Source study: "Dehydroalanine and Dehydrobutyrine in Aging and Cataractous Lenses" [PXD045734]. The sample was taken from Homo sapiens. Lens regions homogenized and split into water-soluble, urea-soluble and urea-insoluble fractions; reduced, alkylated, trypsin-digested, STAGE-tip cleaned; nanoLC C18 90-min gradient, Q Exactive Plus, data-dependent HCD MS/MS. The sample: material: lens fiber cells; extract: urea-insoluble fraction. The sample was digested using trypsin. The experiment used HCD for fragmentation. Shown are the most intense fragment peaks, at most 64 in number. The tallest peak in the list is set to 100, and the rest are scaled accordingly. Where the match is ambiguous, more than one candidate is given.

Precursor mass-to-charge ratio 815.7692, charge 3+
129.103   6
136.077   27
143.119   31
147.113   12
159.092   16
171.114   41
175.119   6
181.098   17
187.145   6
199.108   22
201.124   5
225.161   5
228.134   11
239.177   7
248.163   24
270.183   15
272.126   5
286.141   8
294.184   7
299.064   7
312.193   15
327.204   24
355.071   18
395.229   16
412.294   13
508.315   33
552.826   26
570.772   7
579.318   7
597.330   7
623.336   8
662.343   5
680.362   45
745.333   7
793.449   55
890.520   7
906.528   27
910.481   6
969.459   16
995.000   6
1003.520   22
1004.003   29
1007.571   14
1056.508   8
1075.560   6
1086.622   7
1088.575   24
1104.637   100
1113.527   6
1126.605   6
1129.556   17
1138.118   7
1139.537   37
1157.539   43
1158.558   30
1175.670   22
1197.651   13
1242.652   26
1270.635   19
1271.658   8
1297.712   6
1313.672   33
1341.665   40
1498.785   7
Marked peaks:
y1+ +K 147.11
y2+ +T 248.16
y3+ +F 395.23
y4+ +L 508.32
y5+ +D 623.34
y6+ +G 680.36
y7+ +I 793.45
y8+ +I 906.53
y9+ +T 1007.57
y10+ +P 1104.64
y10++ 552.83
y11+ +A 1175.67
y19++ 1003.52
y21++ +GI 1088.58
y22++ +V 1138.12
b2+ +GL 171.11
b3+ +V 270.18
b4+ +G 327.20
b10+ 969.46
b11+ +S 1056.51
b12+ +T 1157.54
b13+ +I 1270.64
b14+ +A 1341.67
y1-H2O+ 129.10
y6-H2O+ 662.34
y10-H2O+ 1086.62
y19-NH3++ 995.00
b12-H2O+ 1139.54
a2+ 143.12
a12+ 1129.56
a14+ 1313.67
internal-PT-H2O 181.10
internal-PT 199.11
internal-GIG 228.13
internal-IGD 286.14
internal-PTI-H2O 294.18
internal-PTI 312.19
internal-PTIIGD 597.33
imm. Y 136.08
Call: GLVGIGEASYSTIAPTIIGDLFTK, carrying a sodium ion in place of a proton (+21.982 Da) at an undetermined site - 90%
Protein match: Sphingosine-1-phosphate transporter SPNS2 (SPNS2, Q8IVW8)
Location: 201-224
Species: Homo sapiens